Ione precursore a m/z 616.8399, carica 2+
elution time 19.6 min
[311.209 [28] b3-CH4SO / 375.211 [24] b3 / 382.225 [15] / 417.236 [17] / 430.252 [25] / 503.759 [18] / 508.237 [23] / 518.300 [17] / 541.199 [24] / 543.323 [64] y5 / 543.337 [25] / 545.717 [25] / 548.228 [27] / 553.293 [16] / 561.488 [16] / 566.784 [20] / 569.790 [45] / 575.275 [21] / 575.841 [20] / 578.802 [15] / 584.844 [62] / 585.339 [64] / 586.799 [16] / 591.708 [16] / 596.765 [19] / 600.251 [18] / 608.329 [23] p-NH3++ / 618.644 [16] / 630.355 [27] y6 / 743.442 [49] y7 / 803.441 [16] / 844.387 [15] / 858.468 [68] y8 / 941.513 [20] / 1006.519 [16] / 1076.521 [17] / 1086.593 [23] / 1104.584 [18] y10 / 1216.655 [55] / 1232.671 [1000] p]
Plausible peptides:
- KVM[Oxidation]DLSPTGIR - 0.90
Calculated monoisotopic mass: 1231.6595 Da | Mass error: +4.7 ppm | Explained intensity: 64% | Observed mass: 1231.665 Da | Stretches of unproven order: V2-M3, P7-R11

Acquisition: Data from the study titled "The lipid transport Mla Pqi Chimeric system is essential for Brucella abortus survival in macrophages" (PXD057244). The sample originates from Brucella abortus. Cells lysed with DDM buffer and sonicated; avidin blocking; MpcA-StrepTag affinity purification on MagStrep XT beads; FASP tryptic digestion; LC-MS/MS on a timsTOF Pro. Sample details: material: cell lysate; extract: Strep-tag affinity pull-down of MpcA (MagStrep XT beads). The digesting enzyme was trypsin. Recorded on timsTOF Pro.